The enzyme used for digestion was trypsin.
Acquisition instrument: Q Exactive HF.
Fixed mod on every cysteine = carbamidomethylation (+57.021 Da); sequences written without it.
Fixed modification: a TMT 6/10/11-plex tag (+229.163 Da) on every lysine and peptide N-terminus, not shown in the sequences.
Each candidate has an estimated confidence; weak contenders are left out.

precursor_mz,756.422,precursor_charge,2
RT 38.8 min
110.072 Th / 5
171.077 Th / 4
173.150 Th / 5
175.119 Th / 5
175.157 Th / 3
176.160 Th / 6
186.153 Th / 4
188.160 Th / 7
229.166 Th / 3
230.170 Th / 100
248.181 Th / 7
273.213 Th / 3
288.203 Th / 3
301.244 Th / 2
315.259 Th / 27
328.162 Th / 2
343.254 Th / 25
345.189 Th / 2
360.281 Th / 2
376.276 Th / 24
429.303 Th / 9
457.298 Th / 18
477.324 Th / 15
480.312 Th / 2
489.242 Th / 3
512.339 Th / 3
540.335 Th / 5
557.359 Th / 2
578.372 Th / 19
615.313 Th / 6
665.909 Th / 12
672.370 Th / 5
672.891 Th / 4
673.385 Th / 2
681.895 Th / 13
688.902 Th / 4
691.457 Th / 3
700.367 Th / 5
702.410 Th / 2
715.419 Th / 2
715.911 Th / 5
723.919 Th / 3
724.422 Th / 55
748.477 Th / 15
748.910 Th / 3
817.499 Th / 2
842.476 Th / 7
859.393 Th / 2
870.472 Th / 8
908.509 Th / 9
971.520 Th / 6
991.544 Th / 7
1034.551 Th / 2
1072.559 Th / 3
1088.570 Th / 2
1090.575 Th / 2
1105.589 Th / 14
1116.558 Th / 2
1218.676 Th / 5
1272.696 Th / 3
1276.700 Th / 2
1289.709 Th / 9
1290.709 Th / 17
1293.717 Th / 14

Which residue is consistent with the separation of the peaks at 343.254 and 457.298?
The step is 114.044; asparagine (N) has residue mass 114.043 and matches it.

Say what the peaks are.
376.28 (y1), 477.32 (y2), 578.37 (y3), 691.46 (y4), 748.48 (y5), 908.51 (y6), 343.25 (b1), 457.30 (b2), 991.54 (y7-CH4SO), 1105.59 (y8-CH4SO), 540.34 (b3-CH4SO), 700.37 (b4-CH4SO), 870.47 (b6-CH4SO), 971.52 (b7-CH4SO), 315.26 (a1), 429.30 (a2), 724.42 (p-CH4SO²⁺), 230.17 (whole tag)

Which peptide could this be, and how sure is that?
INM[Oxidation]CGLTTK, probability 99%

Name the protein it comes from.
Aspartate aminotransferase, cytoplasmic (Got1, P05201), residues 388 to 396.

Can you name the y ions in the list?
y1, y2, y3, y4, y5 and y6.

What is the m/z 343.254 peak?
The signal at m/z 343.254 corresponds to b1, namely the first residue (I), charge 1+.

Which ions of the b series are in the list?
b1 and b2.